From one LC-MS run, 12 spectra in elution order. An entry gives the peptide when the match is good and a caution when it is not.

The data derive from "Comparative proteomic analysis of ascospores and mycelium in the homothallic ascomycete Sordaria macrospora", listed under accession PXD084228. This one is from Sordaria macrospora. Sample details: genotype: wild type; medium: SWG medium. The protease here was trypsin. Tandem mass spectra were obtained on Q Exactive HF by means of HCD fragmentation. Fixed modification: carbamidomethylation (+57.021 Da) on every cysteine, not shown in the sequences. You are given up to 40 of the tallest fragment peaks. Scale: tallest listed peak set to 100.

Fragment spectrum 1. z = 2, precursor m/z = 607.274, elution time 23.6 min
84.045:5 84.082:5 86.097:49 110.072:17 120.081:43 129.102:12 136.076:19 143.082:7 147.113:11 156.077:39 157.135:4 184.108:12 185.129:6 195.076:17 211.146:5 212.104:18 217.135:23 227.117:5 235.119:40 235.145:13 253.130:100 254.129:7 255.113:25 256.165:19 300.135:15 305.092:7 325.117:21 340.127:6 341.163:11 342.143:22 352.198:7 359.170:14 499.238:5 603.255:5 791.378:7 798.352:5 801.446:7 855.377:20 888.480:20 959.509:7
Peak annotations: 156.077 y1, 253.130 y2, 352.198 y3, 499.238 y4, 798.352 y8, 855.377 y9, 212.104 b2, 359.170 b3, 235.119 y2-H2O, 791.378 y9-CH4SO, 195.076 b2-NH3, 341.163 b3-H2O, 342.143 b3-NH3, 184.108 a2, 110.072 imm H, 120.081 imm F
Leading candidate: NPFGGGNAM[+15.9949]VPH 0.99
PTMs: oxidation on M9 | Calculated mass: 1212.5346 Da | Backbone bonds with an ion: 7 of 11 | Specificity: one end was not made by the enzyme

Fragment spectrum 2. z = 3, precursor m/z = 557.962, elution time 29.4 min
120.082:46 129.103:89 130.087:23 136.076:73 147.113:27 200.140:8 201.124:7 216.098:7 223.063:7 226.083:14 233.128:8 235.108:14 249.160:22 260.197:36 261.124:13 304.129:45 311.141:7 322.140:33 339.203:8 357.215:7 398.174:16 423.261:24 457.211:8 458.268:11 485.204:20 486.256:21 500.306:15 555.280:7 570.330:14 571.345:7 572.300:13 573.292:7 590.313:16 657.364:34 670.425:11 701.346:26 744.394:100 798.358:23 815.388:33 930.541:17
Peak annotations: 147.113 y1, 260.197 y2, 423.261 y3, 570.330 y4, 657.364 y5, 744.394 y6, 357.215 b3, 486.256 b4, 573.292 b5, 701.346 b6, 815.388 b7, 129.103 y1-H2O, 130.087 y1-NH3, 339.203 b3-H2O, 555.280 b5-H2O, 798.358 b7-NH3, 201.124 IS internal, 216.098 SQ internal, 235.108 SF internal, 304.129 SSF-H2O internal, 311.141 FY internal, 322.140 SSF internal, 398.174 SFY internal, 485.204 SSFY internal, 120.082 imm F, 136.076 imm Y
Leading candidate: KVEESQNISSFYLK 0.99
PTMs: none | Calculated mass: 1670.8516 Da | Backbone bonds with an ion: 11 of 13

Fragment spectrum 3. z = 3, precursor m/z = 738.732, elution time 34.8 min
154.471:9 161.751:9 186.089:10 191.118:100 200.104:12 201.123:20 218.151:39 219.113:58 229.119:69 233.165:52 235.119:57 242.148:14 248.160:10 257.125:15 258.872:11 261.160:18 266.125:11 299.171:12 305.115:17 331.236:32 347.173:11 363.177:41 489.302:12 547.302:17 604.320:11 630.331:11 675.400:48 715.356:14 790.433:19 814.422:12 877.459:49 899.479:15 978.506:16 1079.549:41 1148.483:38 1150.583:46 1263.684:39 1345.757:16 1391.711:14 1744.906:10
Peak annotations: 218.151 y2, 331.236 y3, 675.400 y7, 790.433 y8, 877.459 y9, 978.506 y10, 1079.549 y11, 1150.583 y12, 1263.684 y13, 1391.711 y14, 219.113 b2, 347.173 b3, 201.123 y2-NH3, 191.118 a2, 186.089 QG internal, 200.104 AQ internal, 235.119 PH internal, 242.148 QL internal, 257.125 AQG internal, 266.125 HQ internal, 299.171 QGL internal, 363.177 PHQ internal, 547.302 PHQLA internal
Leading candidate: FAQGLAPHQLATTSDGSTVLAK selected as M+1 0.98
PTMs: none | Calculated mass: 2212.1488 Da | Backbone bonds with an ion: 12 of 21

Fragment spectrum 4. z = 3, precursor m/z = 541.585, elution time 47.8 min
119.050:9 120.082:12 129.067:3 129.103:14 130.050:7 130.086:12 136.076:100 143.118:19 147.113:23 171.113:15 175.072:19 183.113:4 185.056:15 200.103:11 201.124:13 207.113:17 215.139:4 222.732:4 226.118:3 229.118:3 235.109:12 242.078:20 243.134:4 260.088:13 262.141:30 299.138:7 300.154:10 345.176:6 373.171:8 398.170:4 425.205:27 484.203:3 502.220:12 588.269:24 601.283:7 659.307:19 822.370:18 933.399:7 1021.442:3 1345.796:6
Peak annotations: 147.113 y1, 262.141 y2, 425.205 y3, 588.269 y4, 659.307 y5, 822.370 y6, 260.088 b3, 373.171 b4, 502.220 b5, 601.283 b6, 129.103 y1-H2O, 130.086 y1-NH3, 933.399 y7-NH3, 185.056 b2-H2O, 242.078 b3-H2O, 484.203 b5-H2O, 175.072 a2, 345.176 a4, 143.118 GL-CO internal, 171.113 GL internal, 200.103 AQ internal, 201.124 EV-CO internal, 207.113 YA-CO internal, 215.139 LE-CO internal, 229.118 EV internal, 235.109 YA internal, 243.134 LE internal, 300.154 GLE internal, 398.170 YAY internal, 136.076 imm Y
Leading candidate: DSGLEVAQYAYYDK selected as M+1 0.98
PTMs: none | Calculated mass: 1620.7308 Da | Backbone bonds with an ion: 10 of 13

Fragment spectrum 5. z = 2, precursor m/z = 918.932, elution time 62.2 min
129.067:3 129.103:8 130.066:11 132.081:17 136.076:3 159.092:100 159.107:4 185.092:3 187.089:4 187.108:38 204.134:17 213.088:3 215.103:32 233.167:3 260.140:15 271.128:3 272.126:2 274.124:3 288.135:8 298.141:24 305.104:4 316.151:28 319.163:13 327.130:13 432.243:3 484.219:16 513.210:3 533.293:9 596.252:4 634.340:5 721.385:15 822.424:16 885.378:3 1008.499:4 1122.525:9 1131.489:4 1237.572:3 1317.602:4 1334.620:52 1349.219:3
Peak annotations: 204.134 y2, 319.163 y3, 432.243 y4, 533.293 y5, 634.340 y6, 822.424 y8, 1008.499 y9, 1237.572 y11, 1334.620 y12, 215.103 b2, 316.151 b3, 129.103 y1-H2O, 1317.602 y12-NH3, 298.141 b3-H2O, 484.219 b4-H2O, 187.108 a2, 185.092 PD-CO internal, 213.088 PD internal, 260.140 TW-CO internal, 288.135 TW internal, 327.130 PDN internal, 513.210 WPDN internal, 159.092 imm W
Leading candidate: DVTWPDNWTSTTIDGK selected as M+1 0.99
PTMs: none | Calculated mass: 1834.8374 Da | Backbone bonds with an ion: 11 of 15

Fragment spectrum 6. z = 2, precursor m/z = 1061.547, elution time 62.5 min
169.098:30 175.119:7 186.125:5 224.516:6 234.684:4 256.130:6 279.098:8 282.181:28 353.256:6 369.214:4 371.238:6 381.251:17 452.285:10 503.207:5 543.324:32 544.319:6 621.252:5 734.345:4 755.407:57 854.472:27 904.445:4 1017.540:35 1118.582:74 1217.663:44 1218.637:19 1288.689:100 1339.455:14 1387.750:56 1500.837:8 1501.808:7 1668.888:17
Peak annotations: 175.119 y1, 371.238 y3, 543.324 y5, 755.407 y7, 854.472 y8, 1017.540 y9, 1118.582 y10, 1217.663 y11, 1288.689 y12, 1387.750 y13, 1500.837 y14, 279.098 b2, 621.252 b6, 734.345 b7, 904.445 b9, 169.098 PA internal, 256.130 SPA internal, 282.181 PAL internal, 369.214 SPAL internal, 381.251 PALV internal, 452.285 PALVA internal
Leading candidate: YDSSPALVAVTYVPDTAPVR selected as M+1 0.99
PTMs: none | Calculated mass: 2120.0790 Da | Backbone bonds with an ion: 12 of 19

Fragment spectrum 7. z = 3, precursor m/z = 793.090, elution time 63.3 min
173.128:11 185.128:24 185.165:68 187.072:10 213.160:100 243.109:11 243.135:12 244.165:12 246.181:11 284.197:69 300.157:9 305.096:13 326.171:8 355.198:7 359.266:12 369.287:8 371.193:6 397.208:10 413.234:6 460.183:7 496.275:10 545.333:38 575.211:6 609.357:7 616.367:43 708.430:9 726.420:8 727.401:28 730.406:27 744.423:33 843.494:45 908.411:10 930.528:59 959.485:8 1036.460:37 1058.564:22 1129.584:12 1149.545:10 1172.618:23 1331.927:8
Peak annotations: 246.181 y2, 359.266 y3, 545.333 y5, 616.367 y6, 744.423 y7, 843.494 y8, 930.528 y9, 1172.618 y11, 213.160 b2, 284.197 b3, 726.420 y7-H2O, 727.401 y7-NH3, 1129.584 y22-H2O²⁺, 609.357 b6-H2O, 708.430 b7-H2O, 185.165 a2, 185.128 LA internal, 187.072 AD internal, 243.109 NQ internal, 243.135 IE internal, 300.157 GEL internal, 371.193 AGEL internal
Leading candidate: VLAIETVGADSFNQSVQAGELVK selected as M+2 0.99
PTMs: none | Calculated mass: 2374.2380 Da | Backbone bonds with an ion: 10 of 22

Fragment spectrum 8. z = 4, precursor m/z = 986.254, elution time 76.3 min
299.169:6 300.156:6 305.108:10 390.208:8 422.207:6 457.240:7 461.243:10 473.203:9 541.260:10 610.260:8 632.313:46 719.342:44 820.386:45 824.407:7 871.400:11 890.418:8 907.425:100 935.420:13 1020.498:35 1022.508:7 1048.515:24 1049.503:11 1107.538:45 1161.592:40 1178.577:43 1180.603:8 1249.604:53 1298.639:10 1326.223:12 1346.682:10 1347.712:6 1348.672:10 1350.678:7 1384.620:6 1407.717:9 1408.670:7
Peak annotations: 390.208 y3, 461.243 y4, 632.313 y6, 820.386 y8, 907.425 y9, 1020.498 y10, 1107.538 y11, 1178.577 y12, 1249.604 y13, 1348.672 y14, 719.342 b6, 1407.717 b12, 299.169 LGQ internal, 457.240 VPPY internal, 473.203 PPYD internal, 610.260 PPYDH internal
Leading candidate: FVPPYDHPDIILGQGTAALELQSQVAASLSTSGNATNR selected as M+3 0.55; or FVPPYDHPDIILGQGTAALELQ[+0.9840]SQVAASLSTSGNATNR selected as M+2 0.10; or FVPPYDHPDIILGQ[+0.9840]GTAALELQSQVAASLSTSGNATNR selected as M+2 0.10; or FVPPYDHPDIILGQGTAALELQSQ[+0.9840]VAASLSTSGNATNR selected as M+2 0.10
The extra dalton could be deamidation or an isotope peak.

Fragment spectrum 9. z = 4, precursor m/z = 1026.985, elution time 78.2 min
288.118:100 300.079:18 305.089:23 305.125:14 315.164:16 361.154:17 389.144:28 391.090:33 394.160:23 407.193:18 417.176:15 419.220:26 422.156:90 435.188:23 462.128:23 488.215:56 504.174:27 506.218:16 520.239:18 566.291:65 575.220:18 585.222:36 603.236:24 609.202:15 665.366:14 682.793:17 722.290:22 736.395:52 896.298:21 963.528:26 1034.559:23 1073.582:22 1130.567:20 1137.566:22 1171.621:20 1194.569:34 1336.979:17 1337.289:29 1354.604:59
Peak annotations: 419.220 y4, 566.291 y5, 665.366 y6, 736.395 y7, 963.528 y9, 1034.559 y10, 1171.621 y11, 1137.566 y21²⁺, 288.118 b3, 435.188 b4, 506.218 b5, 896.298 b8, 315.164 y3-NH3, 417.176 b4-H2O, 488.215 b5-H2O, 603.236 b6-H2O, 407.193 a4, 391.090 DCD internal, 462.128 ADCD internal, 504.174 DCDI internal
Leading candidate: ASEFADCDIVFSGLDSDVAGDVEKEFQHANIAVFSNAK selected as M+2 0.90
PTMs: only the fixed ones | Calculated mass: 4101.8902 Da | Backbone bonds with an ion: 12 of 37

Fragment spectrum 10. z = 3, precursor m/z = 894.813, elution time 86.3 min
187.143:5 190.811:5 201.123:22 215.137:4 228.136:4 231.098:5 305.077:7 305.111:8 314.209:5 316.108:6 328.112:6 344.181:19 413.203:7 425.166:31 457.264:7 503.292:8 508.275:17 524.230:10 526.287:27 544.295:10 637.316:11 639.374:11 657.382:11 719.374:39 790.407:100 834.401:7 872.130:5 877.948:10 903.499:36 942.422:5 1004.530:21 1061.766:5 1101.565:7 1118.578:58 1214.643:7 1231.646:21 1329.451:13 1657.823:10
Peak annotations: 503.292 y4, 719.374 y6, 790.407 y7, 903.499 y8, 1004.530 y9, 1118.578 y10, 1231.646 y11, 1657.823 y15, 877.948 y16²⁺, 201.123 b2, 314.209 b3, 544.295 b5, 657.382 b6, 1101.565 y10-NH3, 1214.643 y11-NH3, 526.287 b5-H2O, 639.374 b6-H2O, 187.143 IT-CO internal, 215.137 IT internal, 228.136 IN internal, 231.098 TE internal, 328.112 PDD internal, 344.181 ITE internal, 425.166 PPDD internal, 457.264 IITE internal, 637.316 PPDDVI internal
Leading candidate: SIITELLGTPPDDVINTIASENTLR 0.99
PTMs: none | Calculated mass: 2681.4123 Da | Backbone bonds with an ion: 13 of 24 | Specificity: one end was not made by the enzyme

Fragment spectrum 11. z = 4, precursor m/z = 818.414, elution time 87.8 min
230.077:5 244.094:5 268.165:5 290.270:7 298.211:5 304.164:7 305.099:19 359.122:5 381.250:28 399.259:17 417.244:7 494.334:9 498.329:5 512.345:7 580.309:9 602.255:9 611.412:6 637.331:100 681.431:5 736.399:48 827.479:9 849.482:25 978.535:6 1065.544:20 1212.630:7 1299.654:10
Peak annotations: 304.164 y2, 417.244 y3, 580.309 y4, 637.331 y5, 736.399 y6, 849.482 y7, 978.535 y8, 1065.544 y9, 1212.630 y10, 1299.654 y11, 298.211 b3, 399.259 b4, 512.345 b5, 611.412 b6, 827.479 b8, 381.250 b4-H2O, 494.334 b5-H2O, 230.077 DN internal, 244.094 DQ internal, 359.122 DNE internal, 602.255 PGFGDQ internal
Leading candidate: IALTIVDTPGFGDQIDNEASFSEIVGYLER selected as M+1 0.90; or IALTIVDTPGFGDQIDN[+0.9840]EASFSEIVGYLER 0.05
The extra dalton could be deamidation or an isotope peak.
PTMs: none | Calculated mass: 3268.6140 Da | Backbone bonds with an ion: 15 of 29

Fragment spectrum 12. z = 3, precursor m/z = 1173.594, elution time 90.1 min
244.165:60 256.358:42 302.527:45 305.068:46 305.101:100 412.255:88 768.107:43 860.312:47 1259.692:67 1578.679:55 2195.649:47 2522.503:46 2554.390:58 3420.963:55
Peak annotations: 244.165 y2, 412.255 y4, 1259.692 y11, 1578.679 b15
Leading candidate: FPFASDQLGDDAENAPAGILDLLQQIVHEPAPK selected as M+2 0.30; or FPFASDQLGDDAEN[+0.9840]APAGILDLLQQIVHEPAPK selected as M+1 0.20; or FPFASDQ[+0.9840]LGDDAENAPAGILDLLQQIVHEPAPK selected as M+1 0.05; or something unlisted 0.45
The extra dalton could be deamidation or an isotope peak.